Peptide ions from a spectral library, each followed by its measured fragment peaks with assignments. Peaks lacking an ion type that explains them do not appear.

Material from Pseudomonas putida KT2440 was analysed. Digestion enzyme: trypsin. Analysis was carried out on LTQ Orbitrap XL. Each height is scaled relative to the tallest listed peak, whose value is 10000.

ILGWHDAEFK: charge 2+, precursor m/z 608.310
86.097, 9618 imm. L/I
129.101, 901 y1-H2O
147.112, 1507 y1
159.091, 431 imm. W
199.180, 6786 a2
227.174, 928 b2
277.153, 10000 y2-NH3
294.181, 2962 y2
495.224, 2576 y8 2+
551.767, 3426 y9 2+
746.340, 2649 y6
989.442, 3891 y8
ID confidence: 99%